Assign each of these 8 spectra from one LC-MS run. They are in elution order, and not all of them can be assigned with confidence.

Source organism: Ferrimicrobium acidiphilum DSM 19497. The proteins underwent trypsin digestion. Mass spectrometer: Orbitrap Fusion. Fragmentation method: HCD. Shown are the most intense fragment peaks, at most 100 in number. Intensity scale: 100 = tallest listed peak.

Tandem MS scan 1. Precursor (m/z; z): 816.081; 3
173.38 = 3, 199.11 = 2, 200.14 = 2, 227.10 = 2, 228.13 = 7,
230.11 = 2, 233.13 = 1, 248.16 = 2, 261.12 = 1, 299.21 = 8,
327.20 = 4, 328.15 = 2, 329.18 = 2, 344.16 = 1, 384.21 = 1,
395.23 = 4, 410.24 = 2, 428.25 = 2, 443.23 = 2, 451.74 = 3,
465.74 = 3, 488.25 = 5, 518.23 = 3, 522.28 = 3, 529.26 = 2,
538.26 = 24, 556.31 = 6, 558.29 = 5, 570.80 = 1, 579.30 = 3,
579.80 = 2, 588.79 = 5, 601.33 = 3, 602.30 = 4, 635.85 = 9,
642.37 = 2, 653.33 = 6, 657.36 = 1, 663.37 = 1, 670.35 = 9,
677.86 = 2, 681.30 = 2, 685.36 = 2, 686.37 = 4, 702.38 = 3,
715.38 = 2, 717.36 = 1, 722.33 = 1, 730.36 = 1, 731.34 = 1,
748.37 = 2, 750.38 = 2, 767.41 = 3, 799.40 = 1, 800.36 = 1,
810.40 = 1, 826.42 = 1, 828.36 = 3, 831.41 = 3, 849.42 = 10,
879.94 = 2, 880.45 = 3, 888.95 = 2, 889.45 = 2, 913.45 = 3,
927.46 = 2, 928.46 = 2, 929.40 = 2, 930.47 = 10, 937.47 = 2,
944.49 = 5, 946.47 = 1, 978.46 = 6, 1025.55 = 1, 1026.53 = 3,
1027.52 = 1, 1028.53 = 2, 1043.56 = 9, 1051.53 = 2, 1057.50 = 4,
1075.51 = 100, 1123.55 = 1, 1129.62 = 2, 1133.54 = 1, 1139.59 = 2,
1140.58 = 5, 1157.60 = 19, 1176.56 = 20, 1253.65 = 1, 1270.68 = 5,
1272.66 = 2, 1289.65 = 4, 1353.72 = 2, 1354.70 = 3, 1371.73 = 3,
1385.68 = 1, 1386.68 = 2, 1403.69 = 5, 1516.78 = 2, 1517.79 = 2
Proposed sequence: LGGVTQNPYLNLTPETW[Trp->Kynurenin]YFTK, 90%
PTMs: oxidation to kynurenine on W17
Species: Ferrimicrobium acidiphilum
Assigned peaks: y8 (1075.51), y8 2+ (538.26), y9 (1176.56), b11 (1157.60), b9 (930.47), y6 (849.42), b7 (670.35), b10 (1043.56), a4 (299.21), b3 (228.13), b7-NH3 (653.33), b6 (556.31), y7 (978.46), y11 (1403.69), y9 2+ (588.79), b11-NH3 (1140.58), b12 (1270.68), internal NPYL (488.25), y4 (558.29), y8-H2O (1057.50), b4 (327.20), y10 (1289.65), y3 (395.23), y14-H2O 2+ isotope (880.45), b8 (767.41), internal PYLNLT (702.38), internal PYLNL (601.33), b9-NH3 (913.45), b13 (1371.73), internal PETW[Trp->Kynurenin]YF (828.36), b13-NH3 (1354.70), b10-NH3 (1026.53), y6-H2O (831.41), internal PETW[Trp->Kynurenin] (518.23), internal PETW[Trp->Kynurenin]Y (681.30), internal PE (227.10), y5 (748.37), y14-H2O 2+ (879.94), internal VTQ (329.18), y14 2+ isotope (889.45), internal TPE (328.15), y8-H2O 2+ (529.26), internal VTQN (443.23), y2 (248.16), internal TQ (230.11), b5-H2O (410.24), b13-H2O (1353.72), b11-H2O (1139.59), internal TP (199.11), b8-NH3 (750.38), a3 (200.14), y12 isotope (1517.79), y14 2+ (888.95), y12 (1516.78), b5 (428.25), y17-H2O 2+ (1051.53), y11-H2O isotope (1386.68), b10-H2O (1025.55), y5-H2O (730.36), internal PY-CO (233.13), b12-NH3 (1253.65), y5-NH3 (731.34), internal PY (261.12), internal TQN (344.16), y11-H2O (1385.68), p-NH3 3+ (810.40)

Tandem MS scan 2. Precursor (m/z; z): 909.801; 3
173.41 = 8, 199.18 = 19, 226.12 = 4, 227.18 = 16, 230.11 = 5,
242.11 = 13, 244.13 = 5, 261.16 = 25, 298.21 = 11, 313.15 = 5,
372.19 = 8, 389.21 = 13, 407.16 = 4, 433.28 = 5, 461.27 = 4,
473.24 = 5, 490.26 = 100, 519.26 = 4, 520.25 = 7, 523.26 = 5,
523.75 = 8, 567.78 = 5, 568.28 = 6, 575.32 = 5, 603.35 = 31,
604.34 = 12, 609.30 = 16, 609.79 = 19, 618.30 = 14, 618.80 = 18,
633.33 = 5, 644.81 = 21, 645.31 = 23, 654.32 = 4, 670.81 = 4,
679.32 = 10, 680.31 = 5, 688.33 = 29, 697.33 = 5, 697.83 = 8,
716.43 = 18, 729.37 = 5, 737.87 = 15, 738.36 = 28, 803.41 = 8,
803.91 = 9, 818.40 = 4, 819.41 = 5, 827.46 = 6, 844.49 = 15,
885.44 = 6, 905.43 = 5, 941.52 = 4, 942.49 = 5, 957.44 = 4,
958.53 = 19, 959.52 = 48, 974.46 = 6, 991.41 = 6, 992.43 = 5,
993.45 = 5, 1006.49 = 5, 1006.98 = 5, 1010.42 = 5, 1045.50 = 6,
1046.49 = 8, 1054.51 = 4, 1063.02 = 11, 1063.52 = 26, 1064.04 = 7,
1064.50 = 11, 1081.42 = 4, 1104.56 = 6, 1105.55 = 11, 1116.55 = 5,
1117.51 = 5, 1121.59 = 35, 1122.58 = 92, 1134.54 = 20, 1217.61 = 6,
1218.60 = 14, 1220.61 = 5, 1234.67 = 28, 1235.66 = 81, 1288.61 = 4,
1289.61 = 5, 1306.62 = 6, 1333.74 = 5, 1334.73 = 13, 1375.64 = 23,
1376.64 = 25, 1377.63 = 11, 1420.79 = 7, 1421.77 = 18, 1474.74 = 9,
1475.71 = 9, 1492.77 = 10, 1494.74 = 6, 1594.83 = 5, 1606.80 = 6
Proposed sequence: LIAYNDQSSAATASVLYN[Deamidated]QLITQNK, 90% / LIAYNDQSSAATASVLYNQ[Deamidated]LITQNK, 5%
PTMs: deamidation on N18
Species: Ferrimicrobium acidiphilum
Assigned peaks for the leading candidate: y4 (490.26), y9 (1122.58), y10 (1235.66), y8 (959.52), y5 (603.35), b10 (1063.52), y2 (261.16), b14-NH3 (1376.64), b14-H2O (1375.64), b11 (1134.54), a2 (199.18), y12 (1421.77), y6 (716.43), b2 (227.18), y7 (844.49), y3 (389.21), y11 (1334.73), b3 (298.21), y9-NH3 (1105.55), b15-NH3 (1475.71), y3-NH3 (372.19), b10-NH3 (1046.49), y9-H2O (1104.56), b13 (1306.62), b10-H2O (1045.50), b9-H2O (974.46), y7-NH3 (827.46), a4 (433.28), b13-NH3 (1289.61), y4-NH3 (473.24), y8-NH3 (942.49), b5 (575.32), internal TQ (230.11), b8 (905.43), b11-NH3 (1117.51), y2-NH3 (244.13), b7 (818.40), y8-H2O (941.52), internal YN[Deamidated]Q (407.16), b13-H2O (1288.61), b4 (461.27)

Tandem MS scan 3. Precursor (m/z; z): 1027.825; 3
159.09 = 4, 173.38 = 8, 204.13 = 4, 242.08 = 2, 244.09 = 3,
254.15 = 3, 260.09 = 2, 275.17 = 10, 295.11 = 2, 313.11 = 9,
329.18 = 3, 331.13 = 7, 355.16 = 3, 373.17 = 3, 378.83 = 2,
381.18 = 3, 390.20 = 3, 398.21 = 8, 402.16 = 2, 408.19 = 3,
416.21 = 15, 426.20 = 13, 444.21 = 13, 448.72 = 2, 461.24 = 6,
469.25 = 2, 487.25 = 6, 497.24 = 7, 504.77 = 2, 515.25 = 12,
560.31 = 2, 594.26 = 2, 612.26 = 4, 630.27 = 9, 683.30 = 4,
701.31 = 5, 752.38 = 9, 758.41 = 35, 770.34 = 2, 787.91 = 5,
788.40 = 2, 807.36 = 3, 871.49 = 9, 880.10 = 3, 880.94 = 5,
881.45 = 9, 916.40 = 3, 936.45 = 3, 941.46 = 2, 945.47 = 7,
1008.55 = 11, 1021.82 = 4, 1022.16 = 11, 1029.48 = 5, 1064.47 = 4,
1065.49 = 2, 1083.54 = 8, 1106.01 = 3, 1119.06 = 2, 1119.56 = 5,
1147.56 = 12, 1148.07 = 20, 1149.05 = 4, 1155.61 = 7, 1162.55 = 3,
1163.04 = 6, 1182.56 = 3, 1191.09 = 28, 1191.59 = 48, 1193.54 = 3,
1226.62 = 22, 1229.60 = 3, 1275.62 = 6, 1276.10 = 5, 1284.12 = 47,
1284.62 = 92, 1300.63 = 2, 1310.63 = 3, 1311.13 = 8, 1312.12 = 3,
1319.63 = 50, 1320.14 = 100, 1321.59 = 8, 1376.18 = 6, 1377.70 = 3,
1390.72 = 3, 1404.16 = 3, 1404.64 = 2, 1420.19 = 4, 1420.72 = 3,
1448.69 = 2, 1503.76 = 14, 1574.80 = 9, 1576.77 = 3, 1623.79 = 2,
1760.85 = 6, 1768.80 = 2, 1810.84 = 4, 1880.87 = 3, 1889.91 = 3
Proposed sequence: AN[Deamidated]GSIAN[Deamidated]ASGALYEWAGGYAFHLPTVADAGK, 95%
PTMs: deamidation on N2 and deamidation on N7
Species: Ferrimicrobium acidiphilum
Assigned peaks: y26 2+ isotope (1320.14), y25 2+ isotope (1284.62), y26 2+ (1319.63), y23 2+ isotope (1191.59), y25 2+ (1284.12), y8 (758.41), y23 2+ (1191.09), y24 2+ (1226.62), y22 2+ isotope (1148.07), a5 (416.21), y15 (1503.76), b5 (444.21), b5-H2O (426.20), y22 2+ (1147.56), b6 (515.25), y10 (1008.55), p-NH3 3+ (1022.16), y3 (275.17), y16 (1574.80), y9 (871.49), b4-H2O (313.11), y15 2+ (752.38), y17 2+ isotope (881.45), b7 (630.27), y20 2+ (1083.54), b14 (1321.59), b26 2+ (1311.13), y11 (1155.61), y18 2+ (945.47), b4 (331.13), b6-H2O (497.24), y27 2+ (1376.18), y5 (461.24), y25-NH3 2+ (1275.62), a6 (487.25), y17 (1760.85), y17 2+ (880.94), y21 2+ isotope (1119.56), b12 (1029.48), y16 2+ (787.91), b8 (701.31), immonium W (159.09), b8-H2O (683.30), b7-H2O (612.26), y2 (204.13), p-H2O 3+ (1021.82), y18 (1889.91), b22 2+ (1106.01), y26-H2O 2+ (1310.63), b23 2+ (1162.55), b28 2+ (1404.16), b11 (916.40), y23-NH3 2+ (1182.56), y4 (390.20), internal GSIA (329.18), b3 (244.09), y18-H2O 2+ (936.45), y4-NH3 (373.17), y10 2+ (504.77), y21 2+ (1119.06), internal N[Deamidated]GS (260.09), b9-H2O (770.34), y6 (560.31), internal N[Deamidated]GS-H2O (242.08)

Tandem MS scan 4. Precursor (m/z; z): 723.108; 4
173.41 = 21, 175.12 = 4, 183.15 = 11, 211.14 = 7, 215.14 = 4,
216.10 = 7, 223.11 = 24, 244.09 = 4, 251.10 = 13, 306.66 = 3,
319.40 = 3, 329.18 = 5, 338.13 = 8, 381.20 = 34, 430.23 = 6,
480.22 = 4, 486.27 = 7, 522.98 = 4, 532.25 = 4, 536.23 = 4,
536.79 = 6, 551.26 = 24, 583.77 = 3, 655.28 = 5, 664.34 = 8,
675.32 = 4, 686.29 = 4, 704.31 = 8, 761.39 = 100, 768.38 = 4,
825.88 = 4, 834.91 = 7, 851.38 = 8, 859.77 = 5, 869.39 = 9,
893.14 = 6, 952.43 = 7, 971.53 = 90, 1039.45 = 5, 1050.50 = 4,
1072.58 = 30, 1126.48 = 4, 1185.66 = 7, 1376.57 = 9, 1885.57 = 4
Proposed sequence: SYSPTWFTYNELSQITPLPIAW[Trp->Kynurenin]DR, 85%
PTMs: oxidation to kynurenine on W22
Species: Ferrimicrobium acidiphilum
Assigned peaks: y6 (761.39), y8 (971.53), y6 2+ (381.20), y9 (1072.58), a2 (223.11), y4 (551.26), b2 (251.10), internal PL-CO (183.15), b7 (869.39), y5 (664.34), b7-H2O (851.38), b6-H2O (704.31), b3 (338.13), internal SQ (216.10), y10 (1185.66), y8 2+ (486.27), internal PL (211.14), internal SQIT (430.23), y9 2+ (536.79), internal LSQ (329.18), internal NE (244.09), internal IT (215.14), y1 (175.12), y3 (480.22), b5 (536.23)

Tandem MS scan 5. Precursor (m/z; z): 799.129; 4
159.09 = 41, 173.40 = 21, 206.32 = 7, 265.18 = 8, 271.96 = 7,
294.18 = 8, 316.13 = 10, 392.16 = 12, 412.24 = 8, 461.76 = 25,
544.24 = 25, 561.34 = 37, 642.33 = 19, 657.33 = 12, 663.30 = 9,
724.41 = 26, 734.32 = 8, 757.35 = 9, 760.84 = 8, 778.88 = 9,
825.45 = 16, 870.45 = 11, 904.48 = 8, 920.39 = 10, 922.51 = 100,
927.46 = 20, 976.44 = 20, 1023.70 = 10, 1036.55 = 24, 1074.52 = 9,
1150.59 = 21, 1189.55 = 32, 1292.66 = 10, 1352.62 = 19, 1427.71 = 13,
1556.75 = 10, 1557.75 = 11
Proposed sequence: VNPW[Dioxidation]IDLGFDYWVENYNNPTYGPLFK, 80%
Assigned peaks: y8 (922.51), immonium W (159.09), y5 (561.34), b10 (1189.55), y6 (724.41), y8 2+ (461.76), internal PW[Dioxidation]ID (544.24), y9 (1036.55), y10 (1150.59), b8 (927.46), b5 (642.33), b11 (1352.62), y7 (825.45), y12 (1427.71), y11 2+ (657.33), y13 isotope (1557.75), b7 (870.45), internal PW[Dioxidation] (316.13), y13 (1556.75), b6 (757.35), y13 2+ (778.88), b9 (1074.52), y2 (294.18), y8-H2O (904.48)

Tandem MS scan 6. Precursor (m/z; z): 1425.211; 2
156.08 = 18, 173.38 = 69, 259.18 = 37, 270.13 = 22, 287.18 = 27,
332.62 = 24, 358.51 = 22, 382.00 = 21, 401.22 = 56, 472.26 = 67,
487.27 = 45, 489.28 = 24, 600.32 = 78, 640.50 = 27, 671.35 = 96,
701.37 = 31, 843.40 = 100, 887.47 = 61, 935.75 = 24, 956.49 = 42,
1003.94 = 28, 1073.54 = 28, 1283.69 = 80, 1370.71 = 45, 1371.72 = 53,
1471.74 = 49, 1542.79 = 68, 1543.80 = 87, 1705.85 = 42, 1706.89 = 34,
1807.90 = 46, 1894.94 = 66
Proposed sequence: [Delta:H(2)C(2)]-FLNAQAGDLSTYATSPIWSVVDGPWK, 90%
PTMs: an acetaldehyde adduct on the N-terminus
Species: Ferrimicrobium acidiphilum
Assigned peaks: b8 (843.40), b6 (671.35), y14 isotope (1543.80), y11 (1283.69), b5 (600.32), y14 (1542.79), b4 (472.26), y8 (887.47), b3 (401.22), y12 isotope (1371.72), y13 (1471.74), y12 (1370.71), y4 (487.27), y15 (1705.85), b9 (956.49), a2 (259.18), y6 (701.37), y9 (1073.54), b2 (287.18)

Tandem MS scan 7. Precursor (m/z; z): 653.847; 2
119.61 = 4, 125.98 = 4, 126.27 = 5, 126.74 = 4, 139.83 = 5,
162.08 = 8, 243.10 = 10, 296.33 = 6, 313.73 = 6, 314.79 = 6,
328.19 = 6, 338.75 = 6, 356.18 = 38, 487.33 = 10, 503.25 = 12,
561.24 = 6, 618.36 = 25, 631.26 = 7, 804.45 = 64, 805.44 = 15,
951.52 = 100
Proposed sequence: [Formyl]-DVIFWMNLLK, 90%
PTMs: formylation on the N-terminus
Assigned peaks: y7 (951.52), y6 (804.45), b3 (356.18), y5 (618.36), b4 (503.25), y4 (487.33), b2 (243.10), a3 (328.19)

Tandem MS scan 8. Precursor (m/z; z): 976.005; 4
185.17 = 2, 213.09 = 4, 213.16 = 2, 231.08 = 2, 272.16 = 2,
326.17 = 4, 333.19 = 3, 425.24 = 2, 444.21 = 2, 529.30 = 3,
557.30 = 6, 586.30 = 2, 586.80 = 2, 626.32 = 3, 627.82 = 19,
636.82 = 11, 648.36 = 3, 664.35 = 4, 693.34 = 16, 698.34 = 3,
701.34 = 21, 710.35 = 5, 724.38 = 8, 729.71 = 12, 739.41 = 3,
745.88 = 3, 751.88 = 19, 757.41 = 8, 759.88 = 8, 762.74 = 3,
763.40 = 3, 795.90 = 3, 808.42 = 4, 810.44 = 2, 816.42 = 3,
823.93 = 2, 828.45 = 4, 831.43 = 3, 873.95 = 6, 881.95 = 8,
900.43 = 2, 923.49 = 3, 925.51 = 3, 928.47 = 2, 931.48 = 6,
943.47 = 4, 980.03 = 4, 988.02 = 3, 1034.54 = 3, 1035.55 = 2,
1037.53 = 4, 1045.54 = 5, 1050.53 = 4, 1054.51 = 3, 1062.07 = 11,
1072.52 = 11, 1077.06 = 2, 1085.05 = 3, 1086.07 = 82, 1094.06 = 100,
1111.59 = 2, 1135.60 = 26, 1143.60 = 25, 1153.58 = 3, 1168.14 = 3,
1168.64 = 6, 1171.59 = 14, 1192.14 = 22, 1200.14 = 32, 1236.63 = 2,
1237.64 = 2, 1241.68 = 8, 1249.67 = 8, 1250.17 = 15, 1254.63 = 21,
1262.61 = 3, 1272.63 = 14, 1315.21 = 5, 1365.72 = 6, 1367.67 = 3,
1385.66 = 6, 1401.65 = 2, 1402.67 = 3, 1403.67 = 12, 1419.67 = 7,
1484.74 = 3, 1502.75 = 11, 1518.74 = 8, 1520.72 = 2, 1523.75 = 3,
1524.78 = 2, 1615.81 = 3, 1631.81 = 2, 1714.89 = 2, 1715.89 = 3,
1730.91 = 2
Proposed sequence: TGIN[Deamidated]GLSIADEVTMVIVPDLVTAATRPDGTIDLAM[Oxidation]WK, 95%
PTMs: deamidation on N4 and oxidation on M35
Species: Ferrimicrobium acidiphilum
Assigned peaks: y20 2+ (1094.06), y22 2+ (1200.14), y21 2+ (1143.60), b13-H2O (1254.63), y13-NH3 2+ (751.88), y23 2+ isotope (1250.17), b13 (1272.63), b12 (1171.59), b14 (1403.67), y20 3+ (729.71), b15 (1502.75), y20-CH4SO 2+ (1062.07), b11 (1072.52), b8 (757.41), y23 2+ (1249.67), y16 2+ (881.95), y17 2+ (931.48), y22-CH4SO 2+ isotope (1168.64), b14-H2O (1385.66), y25 2+ (1365.72), b6 (557.30), y24 2+ (1315.21), y19 2+ (1045.54), b10 (943.47), y9 (1050.53), internal PDL (326.17), y5 (664.35), internal PD (213.09), b9 (828.45), b12-H2O (1153.58), y21 3+ (762.74), y2 (333.19), y15 2+ (831.43), b15-H2O (1484.74), y18 2+ (988.02), b8-H2O (739.41), y14 2+ (795.90), y22-CH4SO 2+ (1168.14), y20-H2O 2+ (1085.05), b7-H2O (626.32), y11 (1262.61), b16 (1615.81), a6 (529.30), b11-H2O (1054.51), b17 isotope (1715.89), internal IVPD (425.24), internal VI (213.16), b3 (272.16), y21-CH4SO 2+ (1111.59), b17 (1714.89), b5 (444.21), internal VI-CO (185.17), b9-H2O (810.44)